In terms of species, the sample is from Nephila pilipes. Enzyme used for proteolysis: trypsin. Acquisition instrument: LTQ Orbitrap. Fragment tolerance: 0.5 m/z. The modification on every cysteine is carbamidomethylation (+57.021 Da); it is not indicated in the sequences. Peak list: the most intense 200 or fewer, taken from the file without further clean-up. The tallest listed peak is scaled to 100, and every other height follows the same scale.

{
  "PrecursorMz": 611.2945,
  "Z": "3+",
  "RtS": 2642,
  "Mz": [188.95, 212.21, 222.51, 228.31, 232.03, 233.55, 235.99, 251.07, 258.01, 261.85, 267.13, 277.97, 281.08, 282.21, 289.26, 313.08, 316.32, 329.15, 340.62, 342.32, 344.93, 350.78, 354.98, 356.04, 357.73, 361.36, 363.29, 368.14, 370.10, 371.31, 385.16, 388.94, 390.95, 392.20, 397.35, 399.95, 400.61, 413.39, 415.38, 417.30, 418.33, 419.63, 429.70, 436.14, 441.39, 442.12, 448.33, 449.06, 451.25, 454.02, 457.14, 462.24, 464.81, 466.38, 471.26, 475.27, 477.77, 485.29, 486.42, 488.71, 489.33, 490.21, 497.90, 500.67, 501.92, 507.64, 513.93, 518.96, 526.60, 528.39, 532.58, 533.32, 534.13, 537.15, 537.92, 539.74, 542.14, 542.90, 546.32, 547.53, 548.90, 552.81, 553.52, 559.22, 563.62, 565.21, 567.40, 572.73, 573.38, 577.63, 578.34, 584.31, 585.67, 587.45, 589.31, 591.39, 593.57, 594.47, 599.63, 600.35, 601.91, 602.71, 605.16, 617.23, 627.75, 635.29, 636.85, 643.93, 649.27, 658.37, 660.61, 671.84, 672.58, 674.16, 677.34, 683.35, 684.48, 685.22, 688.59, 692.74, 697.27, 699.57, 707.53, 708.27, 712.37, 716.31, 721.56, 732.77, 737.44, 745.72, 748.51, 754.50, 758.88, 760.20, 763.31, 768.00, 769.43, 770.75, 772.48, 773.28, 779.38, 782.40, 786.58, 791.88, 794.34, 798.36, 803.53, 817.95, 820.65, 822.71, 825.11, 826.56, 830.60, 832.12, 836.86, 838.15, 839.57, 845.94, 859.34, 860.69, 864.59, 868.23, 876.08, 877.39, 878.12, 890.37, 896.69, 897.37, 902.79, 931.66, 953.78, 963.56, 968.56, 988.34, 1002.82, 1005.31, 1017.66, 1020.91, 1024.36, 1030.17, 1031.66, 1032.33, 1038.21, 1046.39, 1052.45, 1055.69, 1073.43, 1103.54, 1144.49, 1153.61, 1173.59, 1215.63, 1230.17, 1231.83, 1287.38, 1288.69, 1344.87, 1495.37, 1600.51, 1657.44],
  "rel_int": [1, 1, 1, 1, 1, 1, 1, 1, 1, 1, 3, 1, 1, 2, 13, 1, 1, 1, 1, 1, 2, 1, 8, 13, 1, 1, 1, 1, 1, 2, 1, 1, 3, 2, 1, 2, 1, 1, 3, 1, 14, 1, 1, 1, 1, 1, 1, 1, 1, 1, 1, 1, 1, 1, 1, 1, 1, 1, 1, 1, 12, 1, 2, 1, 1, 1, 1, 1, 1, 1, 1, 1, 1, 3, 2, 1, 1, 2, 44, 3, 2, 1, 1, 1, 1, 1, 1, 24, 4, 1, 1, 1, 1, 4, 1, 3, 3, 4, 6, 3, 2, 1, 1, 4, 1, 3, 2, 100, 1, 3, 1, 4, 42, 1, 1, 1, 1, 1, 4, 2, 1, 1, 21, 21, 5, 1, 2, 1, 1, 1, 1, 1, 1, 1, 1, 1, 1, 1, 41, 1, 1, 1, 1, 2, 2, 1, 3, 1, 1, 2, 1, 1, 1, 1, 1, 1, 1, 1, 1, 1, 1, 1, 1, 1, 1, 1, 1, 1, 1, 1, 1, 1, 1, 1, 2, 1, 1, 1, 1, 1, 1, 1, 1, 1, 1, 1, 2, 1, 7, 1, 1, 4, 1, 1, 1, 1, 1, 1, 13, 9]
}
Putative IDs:
#1 GIGYGPGGGSGAAAAAAGAEGGR [high]
Mods: none
Molecular formula: C75H118N26O28
Mass error: +0.4 ppm
Intensity explained: 62%
Taxon: Nephila pilipes
Precursor neutral mass: 1830.862 Da
Annotation:
289.26 y3
344.93 y8++
418.33 y4
489.33 y5
490.21 y5 isotope
546.32 y6
572.73 b15++
587.45 y15++
600.35 y7-NH3
617.23 y7
643.93 b17++
672.58 b18++
708.27 b19++
712.37 y19-H2O++
721.56 y19++
772.48 b20++
791.88 b21-H2O++
803.53 b10
1073.43 b14
1144.49 b15
1215.63 b16
1600.51 b21